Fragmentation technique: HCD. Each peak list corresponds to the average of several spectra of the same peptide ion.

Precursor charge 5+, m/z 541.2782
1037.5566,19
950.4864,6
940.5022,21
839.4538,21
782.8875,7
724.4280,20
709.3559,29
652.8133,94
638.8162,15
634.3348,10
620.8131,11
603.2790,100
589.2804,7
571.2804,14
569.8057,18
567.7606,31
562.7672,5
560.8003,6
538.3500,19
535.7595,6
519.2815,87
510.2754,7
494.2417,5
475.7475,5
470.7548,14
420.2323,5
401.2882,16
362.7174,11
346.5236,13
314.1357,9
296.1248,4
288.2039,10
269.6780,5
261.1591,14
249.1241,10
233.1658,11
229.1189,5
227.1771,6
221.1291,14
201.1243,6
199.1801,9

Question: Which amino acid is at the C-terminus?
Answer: Arginine, written R.

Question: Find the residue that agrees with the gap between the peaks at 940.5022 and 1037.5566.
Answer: Gap: 97.0544 | Match: proline (P) | Residue mass: 97.0528

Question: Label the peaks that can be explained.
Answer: 288.2039 (y2 +LR), 401.2882 (y3 +L), 538.3500 (y4 +H), 269.6780 (y4^2), 724.4280 (y5 +W), 362.7174 (y5^2), 839.4538 (y6 +D), 420.2323 (y6^2), 940.5022 (y7 +T), 470.7548 (y7^2), 1037.5566 (y8 +P), 519.2815 (y8^2), 346.5236 (y8^3), 569.8057 (y9^2 +T), 567.7606 (b9^2), 603.2790 (b10^2 +A), 652.8133 (b11^2 +V), 709.3559 (b12^2 +I), 782.8875 (b13^2 +F), 510.2754 (y8-H2O^2), 560.8003 (y9-H2O^2), 634.3348 (y10-H2O^2), 199.1801 (int. LL-CO), 221.1291 (int. FT-CO), 227.1771 (int. LL), 233.1658 (int. IF-CO), 249.1241 (int. FT), 261.1591 (int. IF), 296.1248 (int. PTD-H2O), 314.1357 (int. PTD)

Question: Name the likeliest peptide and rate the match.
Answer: M(+15.99)AHQHDRLEAVIFTPTDWHLLR - almost certain, 99%

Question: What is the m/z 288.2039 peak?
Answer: The peak at m/z 288.2039 belongs to y2, i.e. the last 2 residues (LR), charge 1+.

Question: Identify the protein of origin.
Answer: Universal stress protein E (uspE, P0AAC0), residues 115 to 136.